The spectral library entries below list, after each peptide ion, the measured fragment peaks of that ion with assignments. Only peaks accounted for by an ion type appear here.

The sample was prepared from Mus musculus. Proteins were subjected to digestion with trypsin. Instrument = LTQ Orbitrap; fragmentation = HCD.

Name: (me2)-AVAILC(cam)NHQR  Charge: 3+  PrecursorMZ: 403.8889
110.070,"20.8" immonium H
133.043,"8.0" immonium C(cam)
143.117,"22.2" internal-VA-CO
157.133,"24.2" internal-AI-CO
158.092,"14.7" y(1)-NH3
171.112,"27.2" internal-VA
171.149,"10.7" a(2)
175.119,"100.0" y(1)
185.129,"9.7" internal-AI
199.143,"10.8" b(2)
270.181,"32.9" b(3)
284.197,"11.3" internal-VAI
303.177,"25.1" y(2)
355.271,"16.0" a(4)
357.659,"9.7" y(5)^2
383.267,"12.1" b(4)
414.199,"10.1" y(6)^2
440.237,"12.1" y(3)
537.256,"10.5" y(4)-NH3
554.279,"33.2" y(4)
697.284,"16.0" y(5)-NH3
714.311,"62.1" y(5)
810.368,"14.5" y(6)-NH3
827.390,"72.9" y(6)
940.474,"16.0" y(7)
1011.516,"18.4" y(8)
Conf.: probable

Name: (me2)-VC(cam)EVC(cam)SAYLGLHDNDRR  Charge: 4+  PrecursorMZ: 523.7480
110.071,"17.0" immonium H
133.043,"21.0" immonium C(cam)
136.076,"96.9" immonium Y
175.119,"58.3" y(1)
253.093,"10.7" internal-HD
262.086,"7.0" internal-C(cam)E-CO
280.648,"10.1" y(4)^2
288.137,"9.7" b(2)
290.080,"7.2" internal-C(cam)E
313.210,"8.3" y(2)-H2O
314.194,"10.3" y(2)-NH3
331.220,"49.0" y(2)
334.176,"9.7" internal-YLG
398.178,"22.7" y(6)-NH3^2
406.692,"22.6" y(6)^2
417.180,"36.0" b(3)
423.199,"8.0" internal-GLHD
463.235,"10.8" y(7)^2
482.165,"16.8" internal-HDND
482.741,"8.0" y(8)-H2O^2
483.234,"18.0" y(8)-NH3^2
491.744,"100.0" y(8)^2
516.247,"51.9" b(4)
539.283,"7.7" y(9)-H2O^2
539.776,"19.2" y(9)-NH3^2
542.280,"10.8" y(4)-H2O
543.265,"10.5" y(4)-NH3
548.286,"95.2" y(9)^2
560.292,"17.3" y(4)
621.314,"12.5" y(10)-NH3^2
629.818,"80.8" y(10)^2
658.292,"17.1" y(5)-NH3
665.343,"18.9" y(11)^2
676.279,"17.2" b(5)
700.335,"11.6" b(12)-H2O^2
708.850,"23.4" y(12)^2
745.302,"25.0" b(6)-H2O
763.317,"16.1" b(6)
788.870,"12.5" y(13)^2
795.352,"11.8" y(6)-NH3
816.330,"21.0" b(7)-H2O
965.453,"9.4" y(8)-NH3
Conf.: probable

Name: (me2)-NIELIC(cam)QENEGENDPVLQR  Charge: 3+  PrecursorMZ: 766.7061
115.087,"6.8" a(1)
133.043,"7.1" immonium C(cam)
158.092,"1.9" y(1)-NH3
169.134,"5.6" internal-PV-CO
175.119,"15.1" y(1)
187.071,"3.0" internal-EG
197.128,"5.2" internal-PV
226.082,"6.6" internal-EN-H2O
228.171,"5.9" a(2)
242.149,"2.2" internal-LQ
244.093,"6.0" internal-EN
256.165,"6.9" b(2)
258.109,"2.1" internal-QE
286.153,"3.5" y(2)-NH3
289.097,"7.0" internal-C(cam)Q
303.178,"10.8" y(2)
306.695,"3.0" y(5)^2
310.213,"2.0" internal-PVL
385.208,"36.6" b(3)
399.237,"3.3" y(3)-NH3
416.262,"13.4" y(3)
418.140,"3.5" internal-C(cam)QE
470.297,"2.4" a(4)
498.293,"55.6" b(4)
515.331,"3.7" y(4)
595.357,"6.7" y(5)-NH3
611.378,"18.4" b(5)
612.383,"100.0" y(5)
727.416,"6.7" y(6)
771.414,"3.3" b(6)
841.454,"11.4" y(7)
970.501,"3.9" y(8)
1010.490,"2.8" b(8)-H2O
1027.517,"21.2" y(9)
1156.564,"4.8" y(10)
1253.575,"3.3" b(10)-H2O
1270.612,"5.5" y(11)
Conf.: probable